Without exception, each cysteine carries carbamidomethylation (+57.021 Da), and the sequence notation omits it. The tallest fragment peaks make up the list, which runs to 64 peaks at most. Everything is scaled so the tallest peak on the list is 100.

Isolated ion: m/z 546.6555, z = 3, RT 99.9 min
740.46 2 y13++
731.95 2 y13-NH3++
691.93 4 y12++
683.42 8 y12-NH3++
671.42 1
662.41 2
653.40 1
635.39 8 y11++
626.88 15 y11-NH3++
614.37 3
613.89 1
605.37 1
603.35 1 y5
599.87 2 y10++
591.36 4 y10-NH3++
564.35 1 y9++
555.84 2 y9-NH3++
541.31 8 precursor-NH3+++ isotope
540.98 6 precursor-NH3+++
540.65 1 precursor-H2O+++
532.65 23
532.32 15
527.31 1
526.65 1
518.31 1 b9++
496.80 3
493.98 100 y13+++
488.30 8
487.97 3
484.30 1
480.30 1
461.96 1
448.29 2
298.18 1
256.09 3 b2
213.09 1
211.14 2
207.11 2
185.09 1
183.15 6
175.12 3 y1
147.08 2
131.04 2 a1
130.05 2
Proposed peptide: [+43.0058]-DPLAALRVRDILSR (0.85)
Modifications: carbamylation on the N-terminus; Elemental formula: C70H124N24O21; Monoisotopic mass: 1636.9373 Da; Error: +4.5 ppm; Bond coverage: 7 of 13; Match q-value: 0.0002; Neutral mass: 1636.945 Da

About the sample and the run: Enzyme used for proteolysis: trypsin. Data were collected with HCD fragmentation on Orbitrap Exploris 480.